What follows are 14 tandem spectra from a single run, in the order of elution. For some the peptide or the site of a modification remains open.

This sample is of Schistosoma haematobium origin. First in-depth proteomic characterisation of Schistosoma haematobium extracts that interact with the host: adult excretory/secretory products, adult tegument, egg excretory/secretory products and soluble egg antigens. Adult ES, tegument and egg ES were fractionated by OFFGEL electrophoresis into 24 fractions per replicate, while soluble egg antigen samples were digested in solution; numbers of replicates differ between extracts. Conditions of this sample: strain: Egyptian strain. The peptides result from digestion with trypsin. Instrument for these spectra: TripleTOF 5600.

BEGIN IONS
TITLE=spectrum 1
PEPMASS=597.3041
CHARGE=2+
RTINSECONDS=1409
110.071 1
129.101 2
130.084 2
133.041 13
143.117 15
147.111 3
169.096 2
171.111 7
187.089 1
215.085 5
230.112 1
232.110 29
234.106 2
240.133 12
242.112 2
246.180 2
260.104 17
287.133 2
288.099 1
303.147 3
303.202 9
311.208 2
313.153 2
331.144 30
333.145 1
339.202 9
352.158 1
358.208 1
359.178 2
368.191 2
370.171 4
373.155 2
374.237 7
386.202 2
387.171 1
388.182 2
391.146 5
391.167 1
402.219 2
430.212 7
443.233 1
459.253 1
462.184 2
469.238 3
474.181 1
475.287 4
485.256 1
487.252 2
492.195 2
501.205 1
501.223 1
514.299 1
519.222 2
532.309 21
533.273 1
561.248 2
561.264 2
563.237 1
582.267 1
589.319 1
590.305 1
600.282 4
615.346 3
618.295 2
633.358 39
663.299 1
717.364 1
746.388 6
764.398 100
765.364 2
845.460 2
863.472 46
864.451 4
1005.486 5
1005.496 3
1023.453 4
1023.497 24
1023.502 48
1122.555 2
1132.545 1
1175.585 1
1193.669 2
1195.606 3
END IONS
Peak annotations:
| m/z | ion |
|---|---|
| 764.398 | y8 |
| 863.472 | y9 |
| 633.358 | y7 |
| 331.144 | b3 |
| 232.110 | int VC(+57.02)-28 |
| 1023.497 | y10 |
| 532.309 | y6 |
| 260.104 | int VC(+57.02) |
| 143.117 | a2 |
| 133.041 | imm. C(cam) |
| 303.202 | y3 |
| 171.111 | b2 |
| 374.237 | y4 |
| 430.212 | b4 |
| 746.388 | y8-18 |
| 1005.486 | y10-18 |
| 391.146 | int C(+57.02)VM |
| 475.287 | y5 |
| 147.111 | y1 |
| 303.147 | a3 |
| 615.346 | y7-18 |
| 129.101 | y1-18 |
| 845.460 | y9-18 |
| 287.133 | int GTAG |
| 402.219 | a4 |
| 561.248 | b5 |
| 492.195 | int C(+57.02)VMT |
| 246.180 | y2 |
| 1122.555 | y11 |
| 130.084 | y1-17 |
| 514.299 | y6-18 |
| 230.112 | int GTA |
| 391.167 | int MTGT |
Proposed peptide: AVC(+57.02)VMTGTAGVK
Assignment confidence: 99%

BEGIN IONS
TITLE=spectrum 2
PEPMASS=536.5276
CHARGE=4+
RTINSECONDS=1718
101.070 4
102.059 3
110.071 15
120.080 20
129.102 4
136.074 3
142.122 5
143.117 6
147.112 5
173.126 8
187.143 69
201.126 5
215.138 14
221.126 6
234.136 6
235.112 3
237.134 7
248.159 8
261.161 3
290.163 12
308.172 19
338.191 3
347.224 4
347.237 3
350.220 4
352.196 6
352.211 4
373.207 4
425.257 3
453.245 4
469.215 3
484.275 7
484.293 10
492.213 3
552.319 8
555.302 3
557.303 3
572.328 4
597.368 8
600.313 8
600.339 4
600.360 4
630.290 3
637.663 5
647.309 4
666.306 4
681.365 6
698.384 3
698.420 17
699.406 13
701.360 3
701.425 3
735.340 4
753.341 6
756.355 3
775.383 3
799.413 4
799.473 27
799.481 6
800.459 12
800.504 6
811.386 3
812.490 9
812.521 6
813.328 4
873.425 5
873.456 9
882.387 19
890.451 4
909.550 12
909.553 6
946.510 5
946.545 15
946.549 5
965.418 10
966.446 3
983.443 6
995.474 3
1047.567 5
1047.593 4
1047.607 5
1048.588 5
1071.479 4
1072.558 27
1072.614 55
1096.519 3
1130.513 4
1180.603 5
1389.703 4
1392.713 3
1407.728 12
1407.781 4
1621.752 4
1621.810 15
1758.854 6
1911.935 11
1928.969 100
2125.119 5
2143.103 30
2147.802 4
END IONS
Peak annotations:
| m/z | ion |
|---|---|
| 1928.969 | y17 |
| 187.143 | a2 |
| 2143.103 | precursor |
| 799.473 | y7 |
| 120.080 | imm. F |
| 308.172 | int GIH |
| 698.420 | y6 |
| 946.545 | y8 |
| 110.071 | imm. H |
| 1621.810 | y14 |
| 215.138 | b2 |
| 1911.935 | y17-17 |
| 484.293 | y4 |
| 248.159 | y2 |
| 597.368 | y5 |
| 237.134 | int HV |
| 1758.854 | y15 |
| 234.136 | y4-17^2 |
| 147.112 | y1 |
| 201.126 | int VT |
| 347.224 | y3 |
| 453.245 | int TTLH |
| 350.220 | int LHV |
| 129.102 | y1-18 |
| 1047.593 | y9 |
| 811.386 | y14^2 |
| 1096.519 | b10 |
Proposed peptide: TIGIHPTC(+57.02)SETFTTLHVTK
Assignment confidence: 99%

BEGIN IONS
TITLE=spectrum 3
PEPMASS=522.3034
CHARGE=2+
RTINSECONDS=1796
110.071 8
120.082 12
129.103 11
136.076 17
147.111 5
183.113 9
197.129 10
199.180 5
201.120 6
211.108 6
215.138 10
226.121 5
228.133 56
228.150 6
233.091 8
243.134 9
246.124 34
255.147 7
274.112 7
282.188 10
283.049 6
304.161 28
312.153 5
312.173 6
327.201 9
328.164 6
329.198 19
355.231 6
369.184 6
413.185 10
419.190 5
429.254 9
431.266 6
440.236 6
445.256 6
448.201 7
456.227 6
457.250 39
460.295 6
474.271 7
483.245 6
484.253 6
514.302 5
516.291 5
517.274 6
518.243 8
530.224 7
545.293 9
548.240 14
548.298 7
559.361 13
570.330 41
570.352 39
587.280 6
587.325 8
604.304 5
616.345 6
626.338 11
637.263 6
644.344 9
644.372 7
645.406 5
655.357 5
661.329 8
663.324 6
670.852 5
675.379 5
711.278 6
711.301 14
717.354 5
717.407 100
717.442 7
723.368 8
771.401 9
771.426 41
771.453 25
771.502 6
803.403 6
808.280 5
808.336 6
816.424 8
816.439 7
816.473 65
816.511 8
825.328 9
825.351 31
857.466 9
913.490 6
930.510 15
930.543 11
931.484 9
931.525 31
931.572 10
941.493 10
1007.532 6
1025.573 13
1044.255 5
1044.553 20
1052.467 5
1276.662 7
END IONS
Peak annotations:
| m/z | ion |
|---|---|
| 717.407 | y6 |
| 816.473 | y7 |
| 228.133 | b2 |
| 570.330 | y5 |
| 457.250 | y4 |
| 329.198 | y3 |
| 930.510 | y8 |
| 120.082 | imm. F |
| 327.201 | b3 |
| 255.147 | y2-17 |
| 474.271 | b4 |
| 913.490 | y8-17 |
| 211.108 | b2-17 |
Proposed peptide: INVFIQGPR
Assignment confidence: 99%
Probable co-eluting peptide: MTLVAAGVNYEDER, 3+, precursor 523.25. Ions: y2 304.161, y3 419.190, b7 644.344, y6 825.328, y9 1052.467

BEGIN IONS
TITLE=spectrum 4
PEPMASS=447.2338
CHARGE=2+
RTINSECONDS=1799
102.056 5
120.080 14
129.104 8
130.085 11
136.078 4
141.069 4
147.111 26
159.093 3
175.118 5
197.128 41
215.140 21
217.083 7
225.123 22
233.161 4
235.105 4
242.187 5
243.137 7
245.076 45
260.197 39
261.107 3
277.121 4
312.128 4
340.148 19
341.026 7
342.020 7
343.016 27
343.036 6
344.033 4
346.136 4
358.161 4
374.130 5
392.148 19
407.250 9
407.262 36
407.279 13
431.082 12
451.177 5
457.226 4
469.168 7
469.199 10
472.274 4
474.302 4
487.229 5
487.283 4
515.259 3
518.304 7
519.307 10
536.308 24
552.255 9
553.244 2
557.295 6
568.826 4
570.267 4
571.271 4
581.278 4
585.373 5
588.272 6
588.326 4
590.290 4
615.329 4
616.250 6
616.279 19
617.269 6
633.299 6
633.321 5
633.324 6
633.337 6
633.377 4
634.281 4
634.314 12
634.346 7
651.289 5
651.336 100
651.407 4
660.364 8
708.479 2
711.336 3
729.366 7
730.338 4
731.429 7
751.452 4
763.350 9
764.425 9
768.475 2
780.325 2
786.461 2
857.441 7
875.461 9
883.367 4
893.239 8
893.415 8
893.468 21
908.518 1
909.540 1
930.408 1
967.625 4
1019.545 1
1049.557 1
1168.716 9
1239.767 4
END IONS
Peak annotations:
| m/z | ion |
|---|---|
| 651.336 | y5 |
| 245.076 | int DE |
| 260.197 | y2 |
| 407.262 | y3 |
| 147.111 | y1 |
| 536.308 | y4 |
| 225.123 | b2-18 |
| 893.468 | precursor |
| 215.140 | a2 |
| 392.148 | int DEF |
| 340.148 | b3-18 |
| 120.080 | imm. F |
| 634.314 | y5-17 |
| 130.085 | y1-17 |
| 469.199 | b4-18 |
| 764.425 | y6 |
| 129.104 | y1-18 |
| 518.304 | y4-18 |
| 243.137 | b2 |
| 217.083 | int DE-28 |
| 616.250 | b5-18 |
| 633.324 | y5-18 |
| 102.056 | a1 |
| 242.187 | y2-18 |
| 634.281 | b5 |
| 277.121 | int EF |
| 358.161 | b3 |
Proposed peptide: ELDEFLK
Assignment confidence: 99%

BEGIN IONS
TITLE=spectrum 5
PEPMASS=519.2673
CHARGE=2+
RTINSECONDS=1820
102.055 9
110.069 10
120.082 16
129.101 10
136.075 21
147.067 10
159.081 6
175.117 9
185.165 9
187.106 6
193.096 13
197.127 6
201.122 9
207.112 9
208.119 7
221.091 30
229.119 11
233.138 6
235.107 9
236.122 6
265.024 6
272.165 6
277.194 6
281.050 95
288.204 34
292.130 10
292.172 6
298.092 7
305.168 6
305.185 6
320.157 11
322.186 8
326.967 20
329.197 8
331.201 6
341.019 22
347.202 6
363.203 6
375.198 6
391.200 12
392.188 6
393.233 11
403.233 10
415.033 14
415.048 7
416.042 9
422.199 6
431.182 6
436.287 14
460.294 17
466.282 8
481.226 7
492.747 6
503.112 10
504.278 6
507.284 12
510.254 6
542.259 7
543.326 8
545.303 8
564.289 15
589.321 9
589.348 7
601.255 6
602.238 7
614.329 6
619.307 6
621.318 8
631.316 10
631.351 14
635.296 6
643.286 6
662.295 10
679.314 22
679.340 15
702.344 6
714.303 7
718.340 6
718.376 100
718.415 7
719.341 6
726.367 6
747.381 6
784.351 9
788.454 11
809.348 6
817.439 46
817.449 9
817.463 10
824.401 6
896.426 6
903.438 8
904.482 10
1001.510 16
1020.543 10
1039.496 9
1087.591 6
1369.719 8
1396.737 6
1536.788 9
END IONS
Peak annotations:
| m/z | ion |
|---|---|
| 718.376 | y6 |
| 817.439 | y7 |
| 288.204 | y2 |
| 221.091 | b2 |
| 136.075 | imm. Y |
| 631.351 | y5 |
| 193.096 | a2 |
| 320.157 | b3 |
| 403.233 | y3 |
| 175.117 | y1 |
| 510.254 | precursor-18^2 |
| 635.296 | b6 |
Proposed peptide: GYVSLDDLR
Assignment confidence: 98%

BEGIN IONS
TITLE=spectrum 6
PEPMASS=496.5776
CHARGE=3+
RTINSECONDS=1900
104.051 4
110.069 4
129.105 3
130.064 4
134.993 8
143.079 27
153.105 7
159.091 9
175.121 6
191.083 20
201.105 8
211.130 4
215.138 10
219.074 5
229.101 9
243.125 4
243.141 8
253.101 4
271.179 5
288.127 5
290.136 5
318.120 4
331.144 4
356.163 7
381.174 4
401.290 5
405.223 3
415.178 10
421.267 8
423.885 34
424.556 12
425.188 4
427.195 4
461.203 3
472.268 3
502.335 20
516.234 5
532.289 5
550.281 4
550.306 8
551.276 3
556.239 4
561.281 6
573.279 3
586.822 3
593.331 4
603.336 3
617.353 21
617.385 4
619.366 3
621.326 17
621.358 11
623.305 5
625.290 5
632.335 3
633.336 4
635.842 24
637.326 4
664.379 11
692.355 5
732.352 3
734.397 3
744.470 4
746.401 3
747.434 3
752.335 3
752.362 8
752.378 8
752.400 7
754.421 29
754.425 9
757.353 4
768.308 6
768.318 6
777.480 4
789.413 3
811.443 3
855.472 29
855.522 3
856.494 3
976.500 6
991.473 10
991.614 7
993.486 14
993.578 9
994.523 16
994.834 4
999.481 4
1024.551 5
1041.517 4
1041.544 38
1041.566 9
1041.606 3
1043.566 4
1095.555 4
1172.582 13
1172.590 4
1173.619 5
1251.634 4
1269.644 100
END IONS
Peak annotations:
| m/z | ion |
|---|---|
| 1269.644 | y10 |
| 1041.544 | y8 |
| 423.885 | y10^3 |
| 855.472 | y7 |
| 754.421 | y6 |
| 617.353 | y5 |
| 502.335 | y4 |
| 191.083 | a2 |
| 415.178 | int PMW |
| 159.091 | imm. W |
| 768.318 | int PMWTHD |
| 175.121 | y1 |
| 271.179 | y2-17 |
| 401.290 | y3 |
| 104.051 | imm. M |
| 110.069 | imm. H |
| 1172.590 | y9 |
| 1251.634 | y10-18 |
| 556.239 | int MWTH |
Proposed peptide: SMPMWTHDTLIR
Assignment confidence: 99%

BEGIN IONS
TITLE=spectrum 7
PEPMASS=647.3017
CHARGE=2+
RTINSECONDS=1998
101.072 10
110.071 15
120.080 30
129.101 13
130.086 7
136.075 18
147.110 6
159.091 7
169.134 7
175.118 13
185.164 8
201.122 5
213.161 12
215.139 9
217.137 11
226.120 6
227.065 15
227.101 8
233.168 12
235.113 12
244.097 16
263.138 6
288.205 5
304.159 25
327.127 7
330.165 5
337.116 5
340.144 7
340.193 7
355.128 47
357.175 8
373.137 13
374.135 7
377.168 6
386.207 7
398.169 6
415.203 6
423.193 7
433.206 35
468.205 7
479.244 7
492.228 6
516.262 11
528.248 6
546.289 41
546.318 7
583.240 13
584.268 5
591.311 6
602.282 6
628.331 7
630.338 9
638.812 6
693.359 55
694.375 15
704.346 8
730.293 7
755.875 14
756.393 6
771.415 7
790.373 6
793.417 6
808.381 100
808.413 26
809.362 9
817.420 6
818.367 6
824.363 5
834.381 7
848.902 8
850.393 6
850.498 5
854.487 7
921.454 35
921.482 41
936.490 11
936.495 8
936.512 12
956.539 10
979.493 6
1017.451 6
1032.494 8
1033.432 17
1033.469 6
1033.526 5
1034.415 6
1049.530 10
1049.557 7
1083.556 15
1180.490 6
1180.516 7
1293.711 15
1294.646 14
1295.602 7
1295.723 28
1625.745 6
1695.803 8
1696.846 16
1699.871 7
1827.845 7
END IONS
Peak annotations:
| m/z | ion |
|---|---|
| 808.381 | y6 |
| 693.359 | y5 |
| 355.128 | b3-18 |
| 546.289 | y4 |
| 921.454 | y7 |
| 433.206 | y3 |
| 120.080 | imm. F |
| 304.159 | y2 |
| 227.065 | b2-18 |
| 583.240 | b5-18 |
| 373.137 | b3 |
| 175.118 | y1 |
| 516.262 | y8-18^2 |
| 101.072 | imm. Q |
| 1049.530 | y8 |
| 357.175 | int DQL |
| 1032.494 | y8-17 |
| 468.205 | b4-18 |
| 730.293 | b6-18 |
| 790.373 | y6-18 |
Proposed peptide: EDQLDFLEER
Assignment confidence: 99%

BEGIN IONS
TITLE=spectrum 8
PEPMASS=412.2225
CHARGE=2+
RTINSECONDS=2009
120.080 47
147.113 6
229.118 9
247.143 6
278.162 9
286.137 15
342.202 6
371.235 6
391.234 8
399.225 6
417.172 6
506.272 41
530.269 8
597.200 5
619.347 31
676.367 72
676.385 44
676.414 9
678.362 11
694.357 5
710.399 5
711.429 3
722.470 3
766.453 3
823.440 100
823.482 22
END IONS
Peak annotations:
| m/z | ion |
|---|---|
| 823.440 | precursor |
| 676.367 | y6 |
| 120.080 | imm. F |
| 506.272 | y4 |
| 619.347 | y5 |
| 286.137 | int GID |
| 229.118 | int ID |
| 391.234 | y3 |
| 342.202 | int IDL |
| 147.113 | y1 |
| 399.225 | int GIDL |
Proposed peptide: FGIDLMK
Assignment confidence: 50%
Other possibilities: FGLDLMK, probability 50%

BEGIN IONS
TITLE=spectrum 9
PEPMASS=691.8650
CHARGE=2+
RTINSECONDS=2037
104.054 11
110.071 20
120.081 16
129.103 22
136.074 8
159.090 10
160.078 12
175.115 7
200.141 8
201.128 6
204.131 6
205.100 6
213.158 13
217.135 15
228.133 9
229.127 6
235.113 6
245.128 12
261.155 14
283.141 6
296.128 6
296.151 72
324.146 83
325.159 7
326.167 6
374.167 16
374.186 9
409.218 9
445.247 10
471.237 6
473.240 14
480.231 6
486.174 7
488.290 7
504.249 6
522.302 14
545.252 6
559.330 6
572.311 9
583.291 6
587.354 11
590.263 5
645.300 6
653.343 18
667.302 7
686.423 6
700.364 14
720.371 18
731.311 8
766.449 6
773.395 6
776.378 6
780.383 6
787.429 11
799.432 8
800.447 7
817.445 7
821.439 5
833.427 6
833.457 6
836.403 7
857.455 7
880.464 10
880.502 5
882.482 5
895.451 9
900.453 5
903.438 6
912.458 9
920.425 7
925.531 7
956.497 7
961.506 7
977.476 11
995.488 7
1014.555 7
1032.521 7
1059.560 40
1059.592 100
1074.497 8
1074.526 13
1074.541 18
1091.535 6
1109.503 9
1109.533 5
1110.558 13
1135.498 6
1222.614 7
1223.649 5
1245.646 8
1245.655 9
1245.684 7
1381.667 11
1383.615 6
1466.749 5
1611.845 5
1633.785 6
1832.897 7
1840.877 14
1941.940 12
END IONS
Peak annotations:
| m/z | ion |
|---|---|
| 1059.592 | y10 |
| 324.146 | b2 |
| 296.151 | a2 |
| 129.103 | y1-18 |
| 110.071 | imm. H |
| 120.081 | imm. F |
| 473.240 | int PFEV |
| 261.155 | y3 |
| 587.354 | y6 |
| 159.090 | imm. W |
| 1245.655 | y11 |
| 572.311 | int PFEVV |
| 895.451 | b7 |
| 488.290 | y5 |
| 204.131 | y2 |
| 686.423 | y7 |
Proposed peptide: HWPFEVVQVGGK
Assignment confidence: 99%

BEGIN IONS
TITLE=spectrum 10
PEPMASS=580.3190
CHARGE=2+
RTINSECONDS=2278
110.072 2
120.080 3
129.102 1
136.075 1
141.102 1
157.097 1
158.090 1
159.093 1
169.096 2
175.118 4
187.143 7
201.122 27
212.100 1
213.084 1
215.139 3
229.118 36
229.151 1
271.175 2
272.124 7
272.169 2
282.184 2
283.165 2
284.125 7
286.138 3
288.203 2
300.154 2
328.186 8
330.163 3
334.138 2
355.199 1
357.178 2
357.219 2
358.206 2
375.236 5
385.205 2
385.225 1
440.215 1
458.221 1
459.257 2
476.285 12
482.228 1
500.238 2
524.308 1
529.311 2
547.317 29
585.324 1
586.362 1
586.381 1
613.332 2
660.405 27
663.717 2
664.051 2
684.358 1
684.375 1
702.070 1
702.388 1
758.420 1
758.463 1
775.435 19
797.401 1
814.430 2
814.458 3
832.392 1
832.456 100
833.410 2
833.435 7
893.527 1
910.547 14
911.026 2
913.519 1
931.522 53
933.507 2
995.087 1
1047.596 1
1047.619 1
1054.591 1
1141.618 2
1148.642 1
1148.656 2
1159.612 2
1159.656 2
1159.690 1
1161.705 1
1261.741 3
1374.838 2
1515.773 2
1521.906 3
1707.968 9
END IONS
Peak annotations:
| m/z | ion |
|---|---|
| 832.456 | y8 |
| 931.522 | y9 |
| 229.118 | b2 |
| 547.317 | y5 |
| 660.405 | y6 |
| 201.122 | a2 |
| 775.435 | y7 |
| 476.285 | y4 |
| 328.186 | b3 |
| 272.124 | int VGD |
| 375.236 | y3 |
| 175.118 | y1 |
| 286.138 | int GDL |
| 357.219 | y3-18 |
| 500.238 | b5 |
| 271.175 | y2-17 |
| 357.178 | int GDLA |
| 358.206 | y3-17 |
| 385.205 | b4 |
| 814.430 | y8-18 |
| 288.203 | y2 |
| 529.311 | y5-18 |
| 300.154 | int DLA |
| 459.257 | y4-17 |
| 129.102 | int VG-28 |
| 913.519 | y9-18 |
| 157.097 | int VG |
| 684.358 | b7 |
| 158.090 | y1-17 |
| 482.228 | b5-18 |
Proposed peptide: DLVGDLATSIR
Assignment confidence: 99%

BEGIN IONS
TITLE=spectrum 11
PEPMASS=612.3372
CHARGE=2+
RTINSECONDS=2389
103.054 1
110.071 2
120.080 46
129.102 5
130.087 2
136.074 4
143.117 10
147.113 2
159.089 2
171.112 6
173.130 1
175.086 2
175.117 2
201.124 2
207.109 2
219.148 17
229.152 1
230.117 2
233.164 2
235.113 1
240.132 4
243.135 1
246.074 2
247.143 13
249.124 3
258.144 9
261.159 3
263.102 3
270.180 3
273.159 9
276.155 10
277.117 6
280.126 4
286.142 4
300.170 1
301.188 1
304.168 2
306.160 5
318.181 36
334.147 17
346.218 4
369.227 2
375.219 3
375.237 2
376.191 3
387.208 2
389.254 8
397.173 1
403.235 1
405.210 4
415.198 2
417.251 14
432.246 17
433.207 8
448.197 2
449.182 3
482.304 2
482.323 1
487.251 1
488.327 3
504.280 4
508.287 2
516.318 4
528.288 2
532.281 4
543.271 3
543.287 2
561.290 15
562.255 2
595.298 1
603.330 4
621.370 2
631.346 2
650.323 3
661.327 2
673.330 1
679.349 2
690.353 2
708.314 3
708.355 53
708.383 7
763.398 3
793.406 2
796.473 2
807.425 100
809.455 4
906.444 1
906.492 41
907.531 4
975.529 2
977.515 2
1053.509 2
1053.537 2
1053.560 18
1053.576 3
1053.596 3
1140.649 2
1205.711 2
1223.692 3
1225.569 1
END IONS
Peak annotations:
| m/z | ion |
|---|---|
| 807.425 | y7 |
| 708.355 | y6 |
| 120.080 | imm. F |
| 906.492 | y8 |
| 318.181 | b3 |
| 1053.560 | y9 |
| 219.148 | int FV-28 |
| 432.246 | y4 |
| 561.290 | y5 |
| 417.251 | b4 |
| 247.143 | int FV |
| 143.117 | a2 |
| 276.155 | y2 |
| 258.144 | y2-18 |
| 389.254 | a4 |
| 433.207 | int VFEG |
| 277.117 | int FE |
| 171.112 | b2 |
| 129.102 | y1-18 |
| 516.318 | b5 |
| 603.330 | precursor-18^2 |
| 286.142 | int EGV |
| 261.159 | int LF |
| 543.271 | y5-18 |
| 249.124 | int FE-28 |
| 375.219 | y3 |
| 233.164 | int LF-28 |
| 147.113 | y1 |
| 130.087 | y1-17 |
| 300.170 | b3-18 |
Proposed peptide: GLFVVFEGVEK
Assignment confidence: 99%

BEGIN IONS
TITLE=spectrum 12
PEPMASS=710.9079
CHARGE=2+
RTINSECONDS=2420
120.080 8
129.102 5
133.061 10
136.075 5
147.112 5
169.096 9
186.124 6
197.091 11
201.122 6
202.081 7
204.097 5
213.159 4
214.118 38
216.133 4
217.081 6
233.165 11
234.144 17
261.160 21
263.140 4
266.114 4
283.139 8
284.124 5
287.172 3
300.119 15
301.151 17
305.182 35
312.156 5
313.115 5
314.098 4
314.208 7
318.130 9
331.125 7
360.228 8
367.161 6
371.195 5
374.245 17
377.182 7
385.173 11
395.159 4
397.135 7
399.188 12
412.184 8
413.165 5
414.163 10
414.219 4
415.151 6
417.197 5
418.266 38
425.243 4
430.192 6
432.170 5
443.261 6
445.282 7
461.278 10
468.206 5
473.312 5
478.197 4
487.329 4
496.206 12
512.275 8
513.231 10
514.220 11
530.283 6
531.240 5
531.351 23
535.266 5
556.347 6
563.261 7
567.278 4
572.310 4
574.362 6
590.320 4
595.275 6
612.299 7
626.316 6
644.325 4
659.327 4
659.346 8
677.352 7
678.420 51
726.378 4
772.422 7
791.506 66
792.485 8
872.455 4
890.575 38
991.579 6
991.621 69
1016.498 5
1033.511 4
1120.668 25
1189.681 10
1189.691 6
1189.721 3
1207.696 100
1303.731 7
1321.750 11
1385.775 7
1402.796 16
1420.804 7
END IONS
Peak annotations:
| m/z | ion |
|---|---|
| 1207.696 | y11 |
| 991.621 | y9 |
| 791.506 | y7 |
| 678.420 | y6 |
| 890.575 | y8 |
| 214.118 | b2 |
| 418.266 | y4 |
| 305.182 | y3 |
| 1120.668 | y10 |
| 531.351 | y5 |
| 261.160 | int LF |
| 234.144 | y2 |
| 374.245 | int LFI |
| 301.151 | b3 |
| 300.119 | int SET-18 |
| 514.220 | b5-17 |
| 197.091 | b2-17 |
| 233.165 | int LF-28 |
| 1321.750 | y12 |
| 513.231 | b5-18 |
| 461.278 | int TVLF |
| 1189.681 | y11-18 |
| 318.130 | int SET |
| 360.228 | int VLF |
| 283.139 | b3-18 |
| 412.184 | b4-18 |
| 120.080 | imm. F |
| 1420.804 | precursor |
| 202.081 | int NS |
| 1303.731 | y12-18 |
| 314.208 | int TVL |
| 612.299 | b6-18 |
| 445.282 | int FIIA |
| 331.125 | int NSE |
| 217.081 | int SE |
| 430.192 | b4 |
| 201.122 | int TV |
| 186.124 | a2 |
| 284.124 | b3-17 |
| 531.240 | b5 |
| 129.102 | y1-18 |
| 417.197 | int SETV |
| 473.312 | int VLFI |
| 432.170 | int NSET |
| 413.165 | b4-17 |
| 147.112 | y1 |
| 313.115 | int NSE-18 |
| 872.455 | b8-18 |
| 726.378 | b7-17 |
| 213.159 | int VL |
| 487.329 | int LFII |
| 216.133 | y2-18 |
| 287.172 | y3-18 |
Proposed peptide: VNSETVLFIIASK
Assignment confidence: 99%

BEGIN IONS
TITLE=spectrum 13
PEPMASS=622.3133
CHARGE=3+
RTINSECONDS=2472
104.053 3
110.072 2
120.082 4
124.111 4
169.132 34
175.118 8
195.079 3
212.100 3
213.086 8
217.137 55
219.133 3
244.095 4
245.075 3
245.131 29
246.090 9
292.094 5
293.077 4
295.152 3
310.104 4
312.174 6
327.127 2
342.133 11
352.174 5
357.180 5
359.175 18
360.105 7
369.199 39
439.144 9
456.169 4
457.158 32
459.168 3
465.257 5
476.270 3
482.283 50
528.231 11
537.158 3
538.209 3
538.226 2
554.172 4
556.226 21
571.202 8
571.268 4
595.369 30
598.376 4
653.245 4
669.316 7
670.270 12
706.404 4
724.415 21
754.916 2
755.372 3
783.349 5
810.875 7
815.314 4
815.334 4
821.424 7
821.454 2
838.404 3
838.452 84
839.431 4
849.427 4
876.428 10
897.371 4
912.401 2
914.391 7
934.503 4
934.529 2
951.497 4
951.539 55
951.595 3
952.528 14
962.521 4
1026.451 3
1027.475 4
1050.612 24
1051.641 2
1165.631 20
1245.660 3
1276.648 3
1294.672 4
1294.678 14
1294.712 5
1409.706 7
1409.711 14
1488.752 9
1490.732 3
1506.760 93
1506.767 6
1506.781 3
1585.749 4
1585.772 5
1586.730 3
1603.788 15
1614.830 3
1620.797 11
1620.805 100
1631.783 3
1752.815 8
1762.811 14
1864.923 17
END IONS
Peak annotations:
| m/z | ion |
|---|---|
| 1506.760 | y13 |
| 838.452 | y7 |
| 217.137 | a2 |
| 951.539 | y8 |
| 482.283 | y4 |
| 369.199 | y3 |
| 457.158 | int PDED |
| 595.369 | y5 |
| 245.131 | b2 |
| 1050.612 | y9 |
| 724.415 | y6 |
| 556.226 | int PDEDV |
| 1165.631 | y10 |
| 359.175 | b3 |
| 1864.923 | precursor |
| 1603.788 | y14-17 |
| 1294.678 | y11 |
| 1620.797 | y14 |
| 876.428 | y15^2 |
| 246.090 | int MN |
| 1488.752 | y13-18 |
| 175.118 | y1 |
| 213.086 | int PD |
| 821.424 | y7-17 |
| 1409.706 | y12 |
| 914.391 | b8 |
| 360.105 | int DED |
| 312.174 | y2 |
| 352.174 | y3-17 |
| 465.257 | y4-17 |
| 815.314 | b7 |
| 456.169 | int NPDE |
| 244.095 | int NE |
| 934.503 | y8-17 |
| 897.371 | b8-17 |
| 706.404 | y6-18 |
| 1027.475 | b9 |
| 245.075 | int DE |
| 1276.648 | y11-18 |
| 295.152 | y2-17 |
| 104.053 | imm. M |
| 476.270 | y8^2 |
| 459.168 | int DEDV |
| 327.127 | int NPD |
| 110.072 | imm. H |
Proposed peptide: LMNPDEDVINEILGHR
Assignment confidence: 99%

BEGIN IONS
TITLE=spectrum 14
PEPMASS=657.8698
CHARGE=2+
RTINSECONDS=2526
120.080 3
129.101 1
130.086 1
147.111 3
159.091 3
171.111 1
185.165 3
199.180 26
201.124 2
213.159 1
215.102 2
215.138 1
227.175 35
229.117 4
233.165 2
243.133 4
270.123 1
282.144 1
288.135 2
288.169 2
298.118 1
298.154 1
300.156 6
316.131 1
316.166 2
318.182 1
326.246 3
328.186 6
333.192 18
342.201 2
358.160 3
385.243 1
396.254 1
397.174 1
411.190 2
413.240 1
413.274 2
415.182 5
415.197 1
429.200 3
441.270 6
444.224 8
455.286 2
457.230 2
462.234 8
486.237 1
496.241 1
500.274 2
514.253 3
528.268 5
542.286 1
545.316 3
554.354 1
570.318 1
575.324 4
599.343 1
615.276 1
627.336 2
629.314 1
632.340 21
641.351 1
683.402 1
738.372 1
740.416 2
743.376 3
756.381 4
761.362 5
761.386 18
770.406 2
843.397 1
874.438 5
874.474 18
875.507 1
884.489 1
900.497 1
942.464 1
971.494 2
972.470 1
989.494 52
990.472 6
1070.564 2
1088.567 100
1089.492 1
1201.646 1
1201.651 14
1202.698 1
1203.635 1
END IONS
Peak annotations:
| m/z | ion |
|---|---|
| 1088.567 | y9 |
| 989.494 | y8 |
| 227.175 | b2 |
| 199.180 | a2 |
| 632.340 | y5 |
| 333.192 | y2 |
| 874.474 | y7 |
| 761.386 | y6 |
| 444.224 | y3-18 |
| 462.234 | y3 |
| 328.186 | int LVD |
| 441.270 | b4 |
| 300.156 | int LEG |
| 415.182 | int DLEG |
| 243.133 | int LE |
| 575.324 | y4 |
| 229.117 | int DL |
| 743.376 | y6-18 |
| 159.091 | imm. W |
| 429.200 | int EGLE |
| 147.111 | y1 |
| 326.246 | b3 |
| 185.165 | int LV-28 |
| 358.160 | int DLE |
| 457.230 | int VDLE |
| 201.124 | int DL-28 |
| 316.166 | y2-17 |
| 215.102 | int VD |
| 971.494 | y8-18 |
| 1070.564 | y9-18 |
| 413.274 | a4 |
| 288.135 | int EW-28 |
| 740.416 | b7 |
| 213.159 | int LV |
| 683.402 | b6 |
| 171.111 | int GL |
| 129.101 | y1-18 |
| 215.138 | int LE-28 |
| 130.086 | y1-17 |
| 282.144 | int LEG-18 |
| 1201.646 | y10 |
| 298.118 | int EW-18 |
| 316.131 | int EW |
| 486.237 | y8-18^2 |
| 972.470 | y8-17 |
| 554.354 | b5 |
| 413.240 | int LEGL |
Proposed peptide: ILVDLEGLEWK
Assignment confidence: 99%